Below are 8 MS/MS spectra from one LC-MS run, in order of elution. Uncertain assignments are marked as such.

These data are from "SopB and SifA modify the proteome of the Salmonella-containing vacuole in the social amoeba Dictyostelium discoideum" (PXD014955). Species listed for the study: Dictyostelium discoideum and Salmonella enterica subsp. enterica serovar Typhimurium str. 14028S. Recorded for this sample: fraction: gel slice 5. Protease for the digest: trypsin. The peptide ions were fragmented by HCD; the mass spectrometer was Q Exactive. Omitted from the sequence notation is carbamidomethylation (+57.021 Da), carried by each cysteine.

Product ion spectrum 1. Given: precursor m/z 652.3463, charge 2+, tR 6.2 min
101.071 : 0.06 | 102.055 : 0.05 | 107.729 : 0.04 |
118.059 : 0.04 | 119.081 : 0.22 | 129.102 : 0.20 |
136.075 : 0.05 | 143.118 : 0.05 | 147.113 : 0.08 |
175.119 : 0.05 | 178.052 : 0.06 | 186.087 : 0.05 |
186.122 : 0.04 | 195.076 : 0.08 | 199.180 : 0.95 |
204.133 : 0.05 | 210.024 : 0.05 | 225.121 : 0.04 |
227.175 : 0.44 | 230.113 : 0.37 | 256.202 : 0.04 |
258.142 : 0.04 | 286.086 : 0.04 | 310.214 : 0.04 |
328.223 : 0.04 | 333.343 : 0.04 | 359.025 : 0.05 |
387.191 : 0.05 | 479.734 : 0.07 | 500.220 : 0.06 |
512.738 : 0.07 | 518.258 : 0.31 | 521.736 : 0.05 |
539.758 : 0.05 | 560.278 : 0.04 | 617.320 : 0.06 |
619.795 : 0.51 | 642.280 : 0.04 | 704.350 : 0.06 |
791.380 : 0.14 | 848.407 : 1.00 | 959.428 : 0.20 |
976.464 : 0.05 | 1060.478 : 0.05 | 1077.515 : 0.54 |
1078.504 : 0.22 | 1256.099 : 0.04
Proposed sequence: LITQGSSVNQEK, 0.99
Elemental formula: C54H94N16O21
Theoretical neutral mass: 1302.6779 Da
Mass error: +0.1 ppm
Backbone bonds with an ion: 8 of 11
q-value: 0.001
Organism: Dictyostelium discoideum
Interpreted peaks: y(1) = 147.113, y(4) = 518.258, y(5) = 617.320, y(6) = 704.350, y(7) = 791.380, y(8) = 848.407, y(9) = 976.464, y(10) = 1077.515, b(2) = 227.175, b(3) = 328.223, y(1)-H2O = 129.102, y(2)-H2O = 258.142, y(3)-NH3 = 387.191, y(9)-NH3 = 959.428, y(9)-H2O 2+ = 479.734, y(10)-NH3 = 1060.478, b(3)-H2O = 310.214, a(2) = 199.180, internal-QG = 186.087, internal-TQ = 230.113, Q immonium = 101.071, E immonium = 102.055

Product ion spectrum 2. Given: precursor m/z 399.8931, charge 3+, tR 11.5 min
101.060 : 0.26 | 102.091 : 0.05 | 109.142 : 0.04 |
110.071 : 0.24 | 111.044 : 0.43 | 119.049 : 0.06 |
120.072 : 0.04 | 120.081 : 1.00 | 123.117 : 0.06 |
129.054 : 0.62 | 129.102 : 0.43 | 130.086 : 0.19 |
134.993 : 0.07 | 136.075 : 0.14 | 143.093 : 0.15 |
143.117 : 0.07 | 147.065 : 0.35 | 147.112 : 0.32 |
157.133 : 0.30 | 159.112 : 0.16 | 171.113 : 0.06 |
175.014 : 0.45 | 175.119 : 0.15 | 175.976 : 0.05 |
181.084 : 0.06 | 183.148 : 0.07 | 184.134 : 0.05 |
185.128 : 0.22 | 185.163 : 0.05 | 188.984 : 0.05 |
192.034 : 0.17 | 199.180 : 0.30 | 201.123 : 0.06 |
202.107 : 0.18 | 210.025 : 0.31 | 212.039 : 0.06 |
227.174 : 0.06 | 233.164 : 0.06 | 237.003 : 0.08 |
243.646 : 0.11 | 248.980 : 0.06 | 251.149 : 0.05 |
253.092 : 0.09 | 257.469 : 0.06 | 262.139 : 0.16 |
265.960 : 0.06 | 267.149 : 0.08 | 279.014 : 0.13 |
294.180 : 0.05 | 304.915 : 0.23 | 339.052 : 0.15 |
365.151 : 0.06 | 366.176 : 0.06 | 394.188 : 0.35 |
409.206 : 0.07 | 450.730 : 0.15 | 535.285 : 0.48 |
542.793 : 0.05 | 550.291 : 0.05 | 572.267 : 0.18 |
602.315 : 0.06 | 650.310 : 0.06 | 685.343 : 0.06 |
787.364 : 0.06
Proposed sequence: IALLHDPGSFK, 0.98
Elemental formula: C56H88N14O15
Theoretical neutral mass: 1196.6554 Da
Mass error: +1.8 ppm
Backbone bonds with an ion: 8 of 10
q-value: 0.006
Organism: Dictyostelium discoideum
Interpreted peaks: y(1) = 147.112, y(2) = 294.180, y(5) = 535.285, y(6) = 650.310, y(7) = 787.364, y(7) 2+ = 394.188, y(8) 2+ = 450.730, y(10) 2+ = 542.793, b(2) = 185.128, y(1)-H2O = 129.102, y(1)-NH3 = 130.086, a(2) = 157.133, internal-LHD = 366.176, H immonium = 110.071, F immonium = 120.081

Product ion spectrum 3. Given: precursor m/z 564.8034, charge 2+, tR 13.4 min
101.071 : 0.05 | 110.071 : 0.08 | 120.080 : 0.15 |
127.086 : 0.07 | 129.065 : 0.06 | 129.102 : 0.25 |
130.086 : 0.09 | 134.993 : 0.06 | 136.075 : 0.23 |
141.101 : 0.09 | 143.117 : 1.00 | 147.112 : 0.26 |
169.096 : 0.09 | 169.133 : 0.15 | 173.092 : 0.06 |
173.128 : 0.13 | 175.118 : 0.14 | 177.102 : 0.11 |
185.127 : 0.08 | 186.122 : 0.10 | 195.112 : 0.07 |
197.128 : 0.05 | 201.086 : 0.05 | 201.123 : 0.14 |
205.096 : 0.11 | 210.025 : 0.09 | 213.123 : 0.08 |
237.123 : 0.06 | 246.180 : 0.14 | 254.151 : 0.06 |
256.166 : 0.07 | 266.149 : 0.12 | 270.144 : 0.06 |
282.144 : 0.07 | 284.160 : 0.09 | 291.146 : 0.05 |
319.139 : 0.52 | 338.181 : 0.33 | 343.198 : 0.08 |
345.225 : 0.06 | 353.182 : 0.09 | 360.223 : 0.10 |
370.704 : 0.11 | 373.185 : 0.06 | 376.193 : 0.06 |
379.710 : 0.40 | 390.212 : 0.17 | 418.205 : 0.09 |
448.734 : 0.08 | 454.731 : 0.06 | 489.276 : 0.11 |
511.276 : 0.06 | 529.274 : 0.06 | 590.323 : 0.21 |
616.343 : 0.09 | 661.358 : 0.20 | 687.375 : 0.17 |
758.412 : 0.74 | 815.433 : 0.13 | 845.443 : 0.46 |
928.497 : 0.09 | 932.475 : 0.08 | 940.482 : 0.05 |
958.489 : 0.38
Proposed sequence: ALGEPAINTSR, 0.80; something unlisted, 0.20
Interpreted peaks: y(1) = 175.118, y(5) = 590.323, y(6) = 661.358, y(7) = 758.412, y(7) 2+ = 379.710, b(2) = 185.127, y(7)-H2O 2+ = 370.704, b(4)-H2O = 353.182

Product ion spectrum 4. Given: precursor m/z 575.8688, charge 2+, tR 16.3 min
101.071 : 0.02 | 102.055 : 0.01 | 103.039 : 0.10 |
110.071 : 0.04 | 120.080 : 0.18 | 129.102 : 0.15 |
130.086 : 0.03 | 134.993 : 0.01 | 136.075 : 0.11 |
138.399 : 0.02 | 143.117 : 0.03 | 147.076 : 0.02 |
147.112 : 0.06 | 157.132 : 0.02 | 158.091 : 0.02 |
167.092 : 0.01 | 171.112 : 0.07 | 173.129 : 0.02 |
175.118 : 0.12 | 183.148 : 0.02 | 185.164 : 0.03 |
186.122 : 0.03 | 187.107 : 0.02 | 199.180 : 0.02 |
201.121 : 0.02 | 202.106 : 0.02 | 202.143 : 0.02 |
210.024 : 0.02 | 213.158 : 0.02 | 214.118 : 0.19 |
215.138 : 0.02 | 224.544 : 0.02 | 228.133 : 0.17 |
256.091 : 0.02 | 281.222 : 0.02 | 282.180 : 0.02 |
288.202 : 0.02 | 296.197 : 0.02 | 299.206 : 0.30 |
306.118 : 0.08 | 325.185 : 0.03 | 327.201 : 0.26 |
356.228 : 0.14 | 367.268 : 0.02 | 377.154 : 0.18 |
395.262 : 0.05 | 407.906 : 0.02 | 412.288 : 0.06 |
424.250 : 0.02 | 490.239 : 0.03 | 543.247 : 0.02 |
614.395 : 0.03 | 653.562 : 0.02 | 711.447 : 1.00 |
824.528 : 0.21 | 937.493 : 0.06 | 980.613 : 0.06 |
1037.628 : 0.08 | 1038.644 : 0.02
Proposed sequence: IGGVLPGGIVLR, 0.99
Elemental formula: C53H95N15O13
Theoretical neutral mass: 1149.7234 Da
Mass error: -0.3 ppm
Backbone bonds with an ion: 7 of 11
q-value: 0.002
Organism: Dictyostelium discoideum
Interpreted peaks: y(1) = 175.118, y(2) = 288.202, y(6) = 614.395, y(7) = 711.447, y(7) 2+ = 356.228, y(8) = 824.528, y(10) = 980.613, b(2) = 171.112, b(3) = 228.133, b(4) = 327.201, y(1)-NH3 = 158.091, a(2) = 143.117, a(4) = 299.206, internal-VL-CO = 185.164, internal-VL = 213.158, internal-GGV = 214.118, internal-LPGG = 325.185, internal-PGGIV = 424.250

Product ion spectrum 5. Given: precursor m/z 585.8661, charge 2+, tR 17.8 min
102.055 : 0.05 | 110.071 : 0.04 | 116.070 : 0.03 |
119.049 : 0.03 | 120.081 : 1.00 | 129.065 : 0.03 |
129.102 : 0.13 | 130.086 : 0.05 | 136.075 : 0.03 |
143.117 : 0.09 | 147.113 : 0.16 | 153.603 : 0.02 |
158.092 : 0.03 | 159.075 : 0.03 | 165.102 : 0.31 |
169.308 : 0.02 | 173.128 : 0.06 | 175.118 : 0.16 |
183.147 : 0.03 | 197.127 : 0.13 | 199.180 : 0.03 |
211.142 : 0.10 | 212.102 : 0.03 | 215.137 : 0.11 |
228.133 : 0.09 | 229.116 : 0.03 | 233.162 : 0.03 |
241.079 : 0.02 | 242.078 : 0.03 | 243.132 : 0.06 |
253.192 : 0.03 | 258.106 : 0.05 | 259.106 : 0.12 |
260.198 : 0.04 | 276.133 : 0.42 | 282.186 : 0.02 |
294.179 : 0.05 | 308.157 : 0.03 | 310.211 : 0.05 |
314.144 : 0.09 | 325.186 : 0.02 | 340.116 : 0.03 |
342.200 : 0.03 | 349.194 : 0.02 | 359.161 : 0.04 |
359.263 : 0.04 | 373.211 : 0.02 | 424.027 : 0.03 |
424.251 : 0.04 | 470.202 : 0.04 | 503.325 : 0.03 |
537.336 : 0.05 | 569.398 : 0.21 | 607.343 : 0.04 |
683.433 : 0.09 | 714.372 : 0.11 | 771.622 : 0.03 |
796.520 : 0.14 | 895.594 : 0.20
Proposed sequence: FQVLNPLVLK, 0.98
Elemental formula: C57H95N13O13
Theoretical neutral mass: 1169.7172 Da
Mass error: +0.4 ppm
Backbone bonds with an ion: 7 of 9
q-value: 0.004
Organism: Dictyostelium discoideum
Interpreted peaks: y(1) = 147.113, y(2) = 260.198, y(3) = 359.263, y(5) = 569.398, y(6) = 683.433, y(7) = 796.520, y(8) = 895.594, b(2) = 276.133, y(1)-H2O = 129.102, y(1)-NH3 = 130.086, b(2)-NH3 = 259.106, internal-PL-CO = 183.147, internal-PL = 211.142, internal-NP = 212.102, internal-QV = 228.133, internal-PLV = 310.211, internal-LNP = 325.186, internal-VLNP = 424.251, F immonium = 120.081

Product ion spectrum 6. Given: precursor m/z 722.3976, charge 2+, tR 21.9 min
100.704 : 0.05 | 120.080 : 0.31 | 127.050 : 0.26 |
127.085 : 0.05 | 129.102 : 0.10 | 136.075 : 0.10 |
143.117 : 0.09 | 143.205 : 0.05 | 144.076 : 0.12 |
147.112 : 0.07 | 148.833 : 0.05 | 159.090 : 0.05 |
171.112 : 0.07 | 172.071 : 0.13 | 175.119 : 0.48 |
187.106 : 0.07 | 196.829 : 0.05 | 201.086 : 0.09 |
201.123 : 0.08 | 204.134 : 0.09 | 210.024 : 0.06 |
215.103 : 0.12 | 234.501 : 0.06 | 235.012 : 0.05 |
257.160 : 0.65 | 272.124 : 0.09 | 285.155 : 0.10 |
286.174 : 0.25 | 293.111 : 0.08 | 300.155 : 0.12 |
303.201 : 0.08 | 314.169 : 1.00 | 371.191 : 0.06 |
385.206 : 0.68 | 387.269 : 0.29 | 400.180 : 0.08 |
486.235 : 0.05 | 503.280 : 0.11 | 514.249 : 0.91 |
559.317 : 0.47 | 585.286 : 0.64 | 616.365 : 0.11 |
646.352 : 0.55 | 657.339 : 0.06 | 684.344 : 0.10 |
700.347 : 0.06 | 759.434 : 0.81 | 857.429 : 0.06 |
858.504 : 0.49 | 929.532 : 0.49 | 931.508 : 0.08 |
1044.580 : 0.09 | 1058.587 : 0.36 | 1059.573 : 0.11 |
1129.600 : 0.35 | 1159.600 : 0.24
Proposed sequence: no confident match

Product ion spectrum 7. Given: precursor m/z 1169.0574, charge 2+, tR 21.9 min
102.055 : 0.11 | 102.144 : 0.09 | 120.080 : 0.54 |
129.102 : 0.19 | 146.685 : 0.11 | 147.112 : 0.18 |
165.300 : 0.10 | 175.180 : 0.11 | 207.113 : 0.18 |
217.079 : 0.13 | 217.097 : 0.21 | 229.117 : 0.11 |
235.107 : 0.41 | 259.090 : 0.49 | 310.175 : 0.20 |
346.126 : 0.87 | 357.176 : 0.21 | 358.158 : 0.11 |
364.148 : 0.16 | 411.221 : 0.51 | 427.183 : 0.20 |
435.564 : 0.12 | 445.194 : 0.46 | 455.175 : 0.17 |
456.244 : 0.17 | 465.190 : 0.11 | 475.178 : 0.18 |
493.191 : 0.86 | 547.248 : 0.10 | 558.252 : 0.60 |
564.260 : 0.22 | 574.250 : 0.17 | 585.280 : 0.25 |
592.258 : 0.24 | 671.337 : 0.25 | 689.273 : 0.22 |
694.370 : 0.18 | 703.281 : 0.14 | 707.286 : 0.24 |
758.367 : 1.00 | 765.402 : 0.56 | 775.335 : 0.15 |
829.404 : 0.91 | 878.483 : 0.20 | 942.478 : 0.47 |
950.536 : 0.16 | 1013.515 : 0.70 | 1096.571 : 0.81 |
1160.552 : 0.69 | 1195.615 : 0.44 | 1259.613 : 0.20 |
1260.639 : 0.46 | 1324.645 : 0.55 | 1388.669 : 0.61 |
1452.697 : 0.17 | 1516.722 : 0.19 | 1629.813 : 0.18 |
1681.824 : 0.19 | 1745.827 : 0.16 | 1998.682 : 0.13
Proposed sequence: no reliable match

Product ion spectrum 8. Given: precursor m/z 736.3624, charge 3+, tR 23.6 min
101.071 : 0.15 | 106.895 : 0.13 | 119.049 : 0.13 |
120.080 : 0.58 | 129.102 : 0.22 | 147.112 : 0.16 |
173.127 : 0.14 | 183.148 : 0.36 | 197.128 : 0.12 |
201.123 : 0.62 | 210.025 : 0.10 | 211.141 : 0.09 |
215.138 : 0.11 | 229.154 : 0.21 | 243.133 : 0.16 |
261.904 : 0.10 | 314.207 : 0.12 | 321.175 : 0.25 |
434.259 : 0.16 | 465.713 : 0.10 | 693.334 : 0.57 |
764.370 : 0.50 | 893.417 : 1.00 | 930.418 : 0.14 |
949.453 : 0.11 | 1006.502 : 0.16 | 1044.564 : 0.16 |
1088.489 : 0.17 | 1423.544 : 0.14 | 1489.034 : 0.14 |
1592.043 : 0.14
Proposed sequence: ASPISM(ox)ELQDLIEAGSDISSK, 0.90
Elemental formula: C92H155N23O37S
Theoretical neutral mass: 2206.0675 Da
Mass error: -1.0 ppm
Backbone bonds with an ion: 8 of 20
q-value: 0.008
Organism: Dictyostelium discoideum
Interpreted peaks: y(1) = 147.112, y(3) = 321.175, y(4) = 434.259, y(7) = 693.334, y(8) = 764.370, y(9) = 893.417, y(10) = 1006.502, b(10) = 1088.489, y(1)-H2O = 129.102, internal-IS-CO = 173.127, internal-PI-CO = 183.148, internal-IS = 201.123, internal-PI = 211.141, internal-EL-CO = 215.138, internal-EL = 243.133, Q immonium = 101.071